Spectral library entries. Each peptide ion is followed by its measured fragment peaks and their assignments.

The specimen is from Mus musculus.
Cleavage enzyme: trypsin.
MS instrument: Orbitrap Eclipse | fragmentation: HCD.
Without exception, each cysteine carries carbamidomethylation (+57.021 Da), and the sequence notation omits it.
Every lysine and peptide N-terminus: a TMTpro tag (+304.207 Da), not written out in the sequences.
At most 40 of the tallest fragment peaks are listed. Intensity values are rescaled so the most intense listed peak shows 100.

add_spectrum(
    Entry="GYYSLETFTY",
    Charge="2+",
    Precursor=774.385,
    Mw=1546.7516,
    mass=np.array([110.07, 120.08, 136.08, 173.13, 181.60, 182.08, 213.09, 221.13, 230.17, 245.21, 246.06, 249.12, 265.12, 283.13, 305.21, 323.23, 379.20, 382.36, 404.28, 439.51, 451.32, 455.91, 478.79, 497.31, 525.30, 555.36, 637.46, 643.49, 660.37, 661.38, 688.36, 723.05, 728.20, 757.38, 791.01, 860.48, 870.47, 888.48, 1017.52, 1100.56]),
    rel=np.array([7, 33, 18, 6, 100, 8, 12, 12, 12, 6, 6, 13, 7, 20, 11, 9, 17, 6, 9, 6, 24, 8, 7, 7, 24, 7, 7, 7, 7, 9, 31, 6, 7, 37, 7, 15, 19, 38, 30, 20]),
    annotation=["", "imm F", "imm Y", "", "", "y1", "", "internal TF-28", "", "", "", "internal TF", "y2-18", "y2", "cleaved tag", "", "", "", "", "", "", "", "", "a2", "b2", "", "", "", "a3", "", "b3", "", "", "b4-18", "", "a5", "b5-18", "b5", "b6", "b7-18"]
)
How sure: confident, 99%